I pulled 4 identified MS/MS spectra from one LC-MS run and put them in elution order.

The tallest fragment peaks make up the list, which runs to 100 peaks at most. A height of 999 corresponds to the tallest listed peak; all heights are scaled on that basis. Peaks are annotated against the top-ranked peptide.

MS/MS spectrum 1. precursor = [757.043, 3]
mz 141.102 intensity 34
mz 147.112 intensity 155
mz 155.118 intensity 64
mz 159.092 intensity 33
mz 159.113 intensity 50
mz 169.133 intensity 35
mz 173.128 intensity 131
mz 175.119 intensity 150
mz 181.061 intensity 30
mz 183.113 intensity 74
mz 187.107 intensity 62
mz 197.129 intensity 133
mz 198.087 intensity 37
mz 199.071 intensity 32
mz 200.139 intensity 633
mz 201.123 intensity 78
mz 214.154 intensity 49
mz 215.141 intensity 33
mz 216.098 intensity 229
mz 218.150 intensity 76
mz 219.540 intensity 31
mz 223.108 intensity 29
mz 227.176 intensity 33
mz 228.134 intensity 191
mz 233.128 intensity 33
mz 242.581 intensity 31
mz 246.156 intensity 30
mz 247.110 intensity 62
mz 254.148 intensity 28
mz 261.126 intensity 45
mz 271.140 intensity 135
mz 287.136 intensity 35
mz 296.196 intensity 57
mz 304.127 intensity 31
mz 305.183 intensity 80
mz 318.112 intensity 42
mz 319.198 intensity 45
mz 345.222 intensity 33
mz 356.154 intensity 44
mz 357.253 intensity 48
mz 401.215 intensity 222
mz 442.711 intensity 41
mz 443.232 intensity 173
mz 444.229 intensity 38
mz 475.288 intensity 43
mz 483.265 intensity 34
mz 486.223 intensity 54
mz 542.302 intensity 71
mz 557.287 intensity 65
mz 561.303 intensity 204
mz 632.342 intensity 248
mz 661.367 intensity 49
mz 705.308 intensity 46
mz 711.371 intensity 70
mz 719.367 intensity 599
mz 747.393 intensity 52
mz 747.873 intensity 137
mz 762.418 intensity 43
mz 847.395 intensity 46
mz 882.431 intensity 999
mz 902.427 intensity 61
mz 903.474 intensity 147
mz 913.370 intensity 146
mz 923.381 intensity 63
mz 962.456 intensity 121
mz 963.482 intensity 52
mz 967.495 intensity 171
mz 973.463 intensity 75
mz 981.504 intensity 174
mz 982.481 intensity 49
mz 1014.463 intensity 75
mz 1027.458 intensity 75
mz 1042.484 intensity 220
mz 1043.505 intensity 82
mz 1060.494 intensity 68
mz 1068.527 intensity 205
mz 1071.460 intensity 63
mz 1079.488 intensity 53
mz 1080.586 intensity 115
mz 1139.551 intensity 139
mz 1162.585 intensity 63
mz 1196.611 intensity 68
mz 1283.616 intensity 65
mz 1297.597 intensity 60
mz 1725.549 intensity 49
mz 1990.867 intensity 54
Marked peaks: 175.119: y1 +R | 246.156: y2 +A | 345.222: y3 +V | 561.303: y5 +SE | 632.342: y6 +A | 719.367: y7 +S | 882.431: y8 +Y | 981.504: y9 +V | 1068.527: y10 +S | 1139.551: y11 +A | 1196.611: y12 +G | 1283.616: y13 +S | 228.134: b2 +NI | 963.482: y9-18 | 967.495: b9-18 | 200.139: a2 | 159.113: internal-VS-28 | 169.133: internal-PV-28 | 187.107: internal-VS | 197.129: internal-PV | 198.087: internal-SGA-18 | 216.098: internal-SGA | 247.110: internal-VM(+15.99) | 296.196: internal-PVV | 443.232: internal-PVVM(+15.99) | 542.302: internal-PVVM(+15.99)V
Putative IDs:
- NIPVVM(+15.99)VSESGASVYSASEVAR isolated at M+1 (almost certain, 99%)
Modifications: oxidation on M6; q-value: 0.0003; Order taken from the database: N1-I2, P3-E9, S18-E19

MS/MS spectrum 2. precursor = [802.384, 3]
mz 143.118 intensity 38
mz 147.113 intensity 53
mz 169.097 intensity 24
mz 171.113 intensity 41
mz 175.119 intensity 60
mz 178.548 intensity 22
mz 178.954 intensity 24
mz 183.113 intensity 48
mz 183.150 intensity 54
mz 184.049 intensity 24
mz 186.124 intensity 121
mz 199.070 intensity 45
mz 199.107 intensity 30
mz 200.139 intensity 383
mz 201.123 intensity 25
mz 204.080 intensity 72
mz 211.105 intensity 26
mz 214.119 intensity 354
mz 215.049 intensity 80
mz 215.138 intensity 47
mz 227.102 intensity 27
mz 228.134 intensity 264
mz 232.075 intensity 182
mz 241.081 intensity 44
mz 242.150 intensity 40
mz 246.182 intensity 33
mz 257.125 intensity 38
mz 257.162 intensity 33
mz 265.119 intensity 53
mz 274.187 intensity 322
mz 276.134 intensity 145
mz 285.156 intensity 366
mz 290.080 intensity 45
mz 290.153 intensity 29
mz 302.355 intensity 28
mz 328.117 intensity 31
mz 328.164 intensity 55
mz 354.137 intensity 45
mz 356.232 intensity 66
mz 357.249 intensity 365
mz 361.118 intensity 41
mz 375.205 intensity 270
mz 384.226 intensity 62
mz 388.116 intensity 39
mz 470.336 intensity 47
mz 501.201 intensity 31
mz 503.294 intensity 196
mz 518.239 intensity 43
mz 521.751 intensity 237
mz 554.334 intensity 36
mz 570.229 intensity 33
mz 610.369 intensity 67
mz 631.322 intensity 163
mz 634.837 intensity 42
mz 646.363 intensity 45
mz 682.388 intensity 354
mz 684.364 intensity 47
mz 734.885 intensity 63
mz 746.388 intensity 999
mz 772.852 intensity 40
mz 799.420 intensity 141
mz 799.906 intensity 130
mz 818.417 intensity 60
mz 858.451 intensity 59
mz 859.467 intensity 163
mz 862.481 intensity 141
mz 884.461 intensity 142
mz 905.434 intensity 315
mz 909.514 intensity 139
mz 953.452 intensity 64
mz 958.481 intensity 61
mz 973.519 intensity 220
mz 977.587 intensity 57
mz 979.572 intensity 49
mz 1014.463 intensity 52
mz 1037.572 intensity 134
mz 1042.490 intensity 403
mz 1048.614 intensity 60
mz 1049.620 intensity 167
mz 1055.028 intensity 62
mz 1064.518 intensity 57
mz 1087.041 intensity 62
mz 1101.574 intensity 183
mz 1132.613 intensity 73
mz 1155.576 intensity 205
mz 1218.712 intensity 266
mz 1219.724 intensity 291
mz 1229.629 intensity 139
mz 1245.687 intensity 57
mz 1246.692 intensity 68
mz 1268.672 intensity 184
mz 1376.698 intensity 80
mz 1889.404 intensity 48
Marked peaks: 175.119: y1 +R | 503.294: y4 +INT | 905.434: y8 | 1042.490: y9 +H | 521.751: y9^2+ | 1155.576: y10 +L | 1268.672: y11 +L | 634.837: y11^2+ | 684.364: y12^2+ +V | 734.885: y13^2+ +T | 799.420: y14^2+ +E | 884.461: y16^2+ +GI | 1087.041: y19^2+ +EEM(+15.99) | 232.075: b2 +AC(+57.02) | 361.118: b3 +E | 1055.028: y19-64^2+ | 204.080: a2
Putative IDs:
- AC(+57.02)EEM(+15.99)GIETVLLHSEADINTR isolated at M+1 (highly likely, 90%)
Modifications: carbamidomethylation on C2 and oxidation on M5; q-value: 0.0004; Order taken from the database: A1-C2, E4-M5, G6-I7, S14-D17, I18-T20

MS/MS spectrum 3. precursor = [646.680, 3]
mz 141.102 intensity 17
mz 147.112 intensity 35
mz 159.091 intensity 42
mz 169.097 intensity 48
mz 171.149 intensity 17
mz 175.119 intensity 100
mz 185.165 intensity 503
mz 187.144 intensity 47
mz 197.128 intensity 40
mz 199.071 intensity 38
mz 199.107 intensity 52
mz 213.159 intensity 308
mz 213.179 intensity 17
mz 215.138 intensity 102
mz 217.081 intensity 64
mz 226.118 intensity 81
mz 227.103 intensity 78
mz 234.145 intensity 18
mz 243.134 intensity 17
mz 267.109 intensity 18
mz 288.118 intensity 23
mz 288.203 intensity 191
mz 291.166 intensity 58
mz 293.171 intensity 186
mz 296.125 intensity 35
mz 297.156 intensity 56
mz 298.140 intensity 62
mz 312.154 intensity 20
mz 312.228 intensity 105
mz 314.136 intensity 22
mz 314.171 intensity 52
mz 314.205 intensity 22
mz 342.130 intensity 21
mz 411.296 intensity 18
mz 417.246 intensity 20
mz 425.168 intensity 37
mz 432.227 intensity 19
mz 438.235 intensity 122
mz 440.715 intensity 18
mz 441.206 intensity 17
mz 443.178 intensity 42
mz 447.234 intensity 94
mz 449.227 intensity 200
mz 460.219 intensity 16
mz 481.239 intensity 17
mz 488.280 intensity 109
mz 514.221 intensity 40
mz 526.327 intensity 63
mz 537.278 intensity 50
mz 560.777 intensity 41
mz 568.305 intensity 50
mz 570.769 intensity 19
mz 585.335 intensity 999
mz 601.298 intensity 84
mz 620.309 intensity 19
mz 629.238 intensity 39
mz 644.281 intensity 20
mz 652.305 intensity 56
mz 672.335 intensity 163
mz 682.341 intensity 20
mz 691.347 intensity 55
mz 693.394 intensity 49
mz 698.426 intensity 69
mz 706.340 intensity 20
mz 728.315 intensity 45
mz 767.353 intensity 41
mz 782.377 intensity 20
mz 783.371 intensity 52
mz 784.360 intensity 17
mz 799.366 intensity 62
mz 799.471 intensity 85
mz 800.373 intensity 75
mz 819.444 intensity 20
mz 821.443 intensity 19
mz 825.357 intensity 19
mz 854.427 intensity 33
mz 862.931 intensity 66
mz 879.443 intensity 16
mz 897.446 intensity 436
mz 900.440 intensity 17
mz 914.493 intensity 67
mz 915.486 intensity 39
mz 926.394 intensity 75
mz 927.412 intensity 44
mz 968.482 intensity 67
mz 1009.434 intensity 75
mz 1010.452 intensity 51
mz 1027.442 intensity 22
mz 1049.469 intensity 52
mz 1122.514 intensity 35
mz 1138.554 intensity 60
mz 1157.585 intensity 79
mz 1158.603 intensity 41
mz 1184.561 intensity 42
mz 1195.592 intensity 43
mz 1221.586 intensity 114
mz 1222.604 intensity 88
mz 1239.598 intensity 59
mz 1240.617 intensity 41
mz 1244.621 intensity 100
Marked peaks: 175.119: y1 +R | 288.203: y2 +I | 417.246: y3 +E | 488.280: y4 +A | 585.335: y5 +P | 293.171: y5^2+ | 698.426: y6 +L | 799.471: y7 +T | 914.493: y8 +D | 1157.585: y10 +GW | 1244.621: y11 +S | 691.347: y12^2+ +H | 862.931: y15^2+ +TLE | 213.159: b2 +VL | 314.205: b3 +T | 693.394: b6 +LEH | 1138.554: b10 | 1239.598: b11 +T | 620.309: b11^2+ | 568.305: y5-17 | 682.341: y12-18^2+ | 854.427: y15-17^2+ | 819.444: b8-18 | 560.777: b10-18^2+ | 1221.586: b11-18 | 185.165: a2 | 141.102: internal-PA-28 | 169.097: internal-PA | 187.144: internal-LT-28 | 197.128: internal-LT-18 | 199.071: internal-DT-18 | 215.138: internal-LT | 217.081: internal-DT | 243.134: internal-LE | 267.109: internal-EH | 298.140: internal-PAE | 314.171: internal-AEI | 481.239: internal-TLEH | 159.091: imm(W)
Putative IDs:
- VLTLEHSGWDTLPAEIR isolated at M+1 (almost certain, 99%)
Modifications: none; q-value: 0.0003; Order taken from the database: V1-L2, L4-E5, G8-W9

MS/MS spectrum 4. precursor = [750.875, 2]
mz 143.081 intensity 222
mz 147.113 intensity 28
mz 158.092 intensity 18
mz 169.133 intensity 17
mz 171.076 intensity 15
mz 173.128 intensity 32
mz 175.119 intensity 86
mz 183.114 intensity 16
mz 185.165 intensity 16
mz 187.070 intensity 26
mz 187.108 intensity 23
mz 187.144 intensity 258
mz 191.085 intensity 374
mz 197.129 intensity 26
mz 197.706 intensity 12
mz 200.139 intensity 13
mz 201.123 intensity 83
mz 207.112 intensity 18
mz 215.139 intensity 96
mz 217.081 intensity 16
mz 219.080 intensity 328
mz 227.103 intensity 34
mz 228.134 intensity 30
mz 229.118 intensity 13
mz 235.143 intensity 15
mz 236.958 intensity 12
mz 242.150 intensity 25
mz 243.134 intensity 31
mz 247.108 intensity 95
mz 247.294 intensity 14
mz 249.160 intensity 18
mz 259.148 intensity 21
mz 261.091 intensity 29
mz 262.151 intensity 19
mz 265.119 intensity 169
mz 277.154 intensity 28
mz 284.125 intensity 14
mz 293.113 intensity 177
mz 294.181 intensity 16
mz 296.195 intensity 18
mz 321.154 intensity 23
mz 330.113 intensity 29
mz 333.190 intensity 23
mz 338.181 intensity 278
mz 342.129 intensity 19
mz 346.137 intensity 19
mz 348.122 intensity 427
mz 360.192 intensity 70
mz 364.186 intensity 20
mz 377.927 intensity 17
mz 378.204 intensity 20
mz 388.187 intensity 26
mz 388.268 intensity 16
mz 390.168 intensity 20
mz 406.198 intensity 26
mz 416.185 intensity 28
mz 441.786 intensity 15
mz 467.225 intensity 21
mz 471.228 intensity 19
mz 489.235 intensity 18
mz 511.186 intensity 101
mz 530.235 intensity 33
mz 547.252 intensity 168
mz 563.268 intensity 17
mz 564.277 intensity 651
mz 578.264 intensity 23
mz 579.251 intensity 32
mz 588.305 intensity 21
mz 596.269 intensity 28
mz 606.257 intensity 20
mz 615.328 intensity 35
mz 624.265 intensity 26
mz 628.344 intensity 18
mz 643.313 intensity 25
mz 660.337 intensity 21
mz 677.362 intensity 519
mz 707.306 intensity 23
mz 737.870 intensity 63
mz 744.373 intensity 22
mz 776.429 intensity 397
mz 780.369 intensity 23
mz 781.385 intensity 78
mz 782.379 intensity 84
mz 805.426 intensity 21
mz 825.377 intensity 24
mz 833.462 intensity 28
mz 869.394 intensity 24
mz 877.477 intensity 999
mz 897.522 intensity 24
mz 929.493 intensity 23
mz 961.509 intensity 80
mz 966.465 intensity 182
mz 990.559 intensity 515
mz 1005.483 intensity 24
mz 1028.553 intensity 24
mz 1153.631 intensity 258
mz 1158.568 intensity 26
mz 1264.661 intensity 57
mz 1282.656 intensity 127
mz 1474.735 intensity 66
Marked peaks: 175.119: y1 +R | 338.181: y2 +Y | 467.225: y3 +E | 564.277: y4 +P | 677.362: y5 +I | 776.429: y6 +V | 877.477: y7 +T | 990.559: y8 +L | 1153.631: y9 +Y | 1282.656: y10 +E | 219.080: b2 +SM | 348.122: b3 +E | 511.186: b4 +Y | 624.265: b5 +L | 158.092: y1-17 | 321.154: y2-17 | 547.252: y4-17 | 660.337: y5-17 | 1264.661: y10-18 | 330.113: b3-18 | 606.257: b5-18 | 707.306: b6-18 | 191.085: a2 | 173.128: internal-TV-28 | 183.114: internal-TV-18 | 187.144: internal-LT-28 | 197.129: internal-LT-18 | 201.123: internal-TV | 215.139: internal-LT | 227.103: internal-PE | 249.160: internal-YL-28 | 261.091: internal-ME | 265.119: internal-EY-28 | 277.154: internal-YL | 293.113: internal-EY | 360.192: internal-YLT-18 | 378.204: internal-YLT | 388.187: internal-EYL-18 | 390.168: internal-PEY | 406.198: internal-EYL
Putative IDs:
- SMEYLTVIPEYR (almost certain, 99%)
Modifications: none; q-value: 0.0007; Order taken from the database: S1-M2

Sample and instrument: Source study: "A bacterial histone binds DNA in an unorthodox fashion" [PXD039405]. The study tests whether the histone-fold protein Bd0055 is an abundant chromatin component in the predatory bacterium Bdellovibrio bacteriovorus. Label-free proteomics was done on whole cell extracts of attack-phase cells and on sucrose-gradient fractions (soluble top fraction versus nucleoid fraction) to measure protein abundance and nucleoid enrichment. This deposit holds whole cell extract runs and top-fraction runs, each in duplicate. Experimental condition: organism: Bdellovibrio bacteriovorus; material: cells; extract: whole cell extract; method: Q Exactive, HCD, 120 min gradient. Proteins were subjected to digestion with trypsin. The fragmentation method was HCD.